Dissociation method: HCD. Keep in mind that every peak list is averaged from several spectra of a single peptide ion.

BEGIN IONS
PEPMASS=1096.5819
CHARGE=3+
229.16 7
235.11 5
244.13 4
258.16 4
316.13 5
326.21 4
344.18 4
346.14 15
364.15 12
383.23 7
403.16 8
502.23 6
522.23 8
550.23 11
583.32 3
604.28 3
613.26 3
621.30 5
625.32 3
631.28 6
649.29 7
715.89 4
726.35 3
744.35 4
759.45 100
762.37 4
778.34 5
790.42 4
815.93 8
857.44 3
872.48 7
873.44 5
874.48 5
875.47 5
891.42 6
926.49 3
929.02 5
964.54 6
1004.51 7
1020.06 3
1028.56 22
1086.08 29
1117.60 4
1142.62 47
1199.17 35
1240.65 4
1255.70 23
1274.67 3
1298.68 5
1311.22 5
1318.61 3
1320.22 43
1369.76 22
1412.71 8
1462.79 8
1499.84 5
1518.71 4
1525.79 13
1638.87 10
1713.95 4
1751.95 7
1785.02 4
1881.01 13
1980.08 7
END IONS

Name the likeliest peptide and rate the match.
{"FSEWVELLLDQALLAERGTLEDPNLFIR": "99%"}

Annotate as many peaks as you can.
{"y6": 759.45, "y7": 874.48, "y11": 1274.67, "y12^2": 715.89, "y14^2": 815.93, "y15^2": 872.48, "y16^2": 929.02, "y17^2": 964.54, "y18^2": 1028.56, "y19^2": 1086.08, "y20^2": 1142.62, "y21^2": 1199.17, "y22^2": 1255.70, "y23^2": 1320.22, "y24^2": 1369.76, "y25^2": 1462.79, "b2": 235.11, "b3": 364.15, "b4": 550.23, "b5": 649.29, "b6": 778.34, "b7": 891.42, "b8": 1004.51, "b9": 1117.60, "y7-NH3": 857.44, "y18-NH3^2": 1020.06, "y23-H2O^2": 1311.22, "b3-H2O": 346.14, "a4": 522.23, "a5": 621.30, "int(EW)": 316.13, "int(TLE)": 344.18, "int(SEW)": 403.16, "int(SEWV)": 502.23, "y7+i": 875.47}

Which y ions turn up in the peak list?
y6, y7, y11, y12, y14, y15, y16, y17, y18, y19, y20, y21, y22, y23, y24 and y25.

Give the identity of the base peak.
For m/z 759.45, the assignment is y6: the last 6 residues (PNLFIR), charge 1+.

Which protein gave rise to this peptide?
Chaperone protein HtpG (htpG, P0A6Z3), residues 589 to 616.

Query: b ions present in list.
b2, b3, b4, b5, b6, b7, b8 and b9.